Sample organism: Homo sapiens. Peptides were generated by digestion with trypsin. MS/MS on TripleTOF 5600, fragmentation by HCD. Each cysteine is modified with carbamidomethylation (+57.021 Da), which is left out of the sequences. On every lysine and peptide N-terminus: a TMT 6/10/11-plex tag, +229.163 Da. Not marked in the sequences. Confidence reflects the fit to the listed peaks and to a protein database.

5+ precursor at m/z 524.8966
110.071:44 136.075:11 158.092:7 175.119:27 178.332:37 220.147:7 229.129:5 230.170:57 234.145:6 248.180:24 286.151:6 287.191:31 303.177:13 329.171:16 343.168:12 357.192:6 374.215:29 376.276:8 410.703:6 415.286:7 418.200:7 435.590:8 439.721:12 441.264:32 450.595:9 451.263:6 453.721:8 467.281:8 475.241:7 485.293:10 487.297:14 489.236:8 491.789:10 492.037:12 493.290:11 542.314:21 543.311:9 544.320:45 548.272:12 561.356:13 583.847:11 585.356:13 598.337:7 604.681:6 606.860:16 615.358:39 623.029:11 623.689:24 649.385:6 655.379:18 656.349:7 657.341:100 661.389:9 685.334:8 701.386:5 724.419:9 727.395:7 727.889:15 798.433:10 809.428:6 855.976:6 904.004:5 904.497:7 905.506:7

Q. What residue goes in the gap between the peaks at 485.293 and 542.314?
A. The residue mass of glycine (G) is 57.021, which matches the gap of 57.021.

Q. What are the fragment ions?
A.
- y1 +R, 175.119
- y3 +GA, 303.177
- y4 +A, 374.215
- y5 +L, 487.297
- y6 +G, 544.320
- y7 +A, 615.358
- y9 +GH, 809.428
- y10^2+ +K, 583.847
- y15^3+, 623.029
- y16^3+ +P, 655.379
- b1 +G, 287.191
- b3 +PT, 485.293
- b4 +G, 542.314
- b5 +D, 657.341
- b11^2+, 727.889
- b12^3+ +K, 604.681
- b13^3+ +G, 623.689
- y1-17, 158.092
- y2-17, 229.129
- y3-17, 286.151
- y4-17, 357.192
- y7-17, 598.337
- b3-18, 467.281
- int GK, 415.286
- int PGKNGD, 798.433
- immonium H, 110.071
- intact tag, 230.170

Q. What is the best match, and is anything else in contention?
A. {"GPTGDPGKNGDKGHAGLAGAR": "confident, 99%"}
Likely also present: GTCHYYANK [z=3] - y1 376.276, b3 548.272, y3 561.356, b4 685.334, y4 724.419